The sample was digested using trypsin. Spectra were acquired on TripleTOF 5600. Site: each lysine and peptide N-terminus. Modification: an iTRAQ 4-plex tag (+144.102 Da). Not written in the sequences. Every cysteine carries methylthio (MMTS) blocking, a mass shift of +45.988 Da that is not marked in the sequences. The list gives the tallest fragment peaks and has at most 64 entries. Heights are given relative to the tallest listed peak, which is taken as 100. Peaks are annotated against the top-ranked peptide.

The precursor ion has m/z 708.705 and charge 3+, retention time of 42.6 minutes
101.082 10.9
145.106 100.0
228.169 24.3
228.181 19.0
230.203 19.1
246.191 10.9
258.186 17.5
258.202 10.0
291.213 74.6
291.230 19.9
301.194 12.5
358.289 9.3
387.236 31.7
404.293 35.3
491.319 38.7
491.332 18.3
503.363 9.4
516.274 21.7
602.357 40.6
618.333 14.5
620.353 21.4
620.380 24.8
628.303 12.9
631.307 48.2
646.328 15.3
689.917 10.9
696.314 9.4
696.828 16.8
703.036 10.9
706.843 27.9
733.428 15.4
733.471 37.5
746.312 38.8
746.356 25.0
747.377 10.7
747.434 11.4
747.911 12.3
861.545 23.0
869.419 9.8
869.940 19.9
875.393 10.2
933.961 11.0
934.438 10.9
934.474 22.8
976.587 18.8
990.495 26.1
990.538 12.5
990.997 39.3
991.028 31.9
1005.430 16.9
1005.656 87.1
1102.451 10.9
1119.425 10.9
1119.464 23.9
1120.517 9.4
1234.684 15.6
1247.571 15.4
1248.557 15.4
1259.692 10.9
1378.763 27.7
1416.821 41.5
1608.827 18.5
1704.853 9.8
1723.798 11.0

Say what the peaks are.
230.203: a(1); 291.213: y(1); 387.236: b(2); 404.293: y(2); 491.332: y(3); 516.274: b(3); 602.357: y(4)-H2O; 620.380: y(4); 631.307: b(4); 696.314: b(9)++; 703.036: p-NH3+++; 733.471: y(5); 869.419: y(12)++; 933.961: y(13)++; 1005.656: y(6); 1119.464: b(8); 1378.763: y(9); 1608.827: y(11)

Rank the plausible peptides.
{"IEEDDEEDKIESLK": "99%"}

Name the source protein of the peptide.
Sulfite exporter TauE/SafE family protein 2 (At1g61740, Q9SYB0), residues 201 to 214; number of other genes with the same peptide: 2.

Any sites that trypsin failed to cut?
Cleavage was missed after K9, for a total of 1.

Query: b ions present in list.
b2, b3, b4, b8 and b9.

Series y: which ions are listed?
y1, y2, y3, y4, y5, y6, y9, y11, y12 and y13.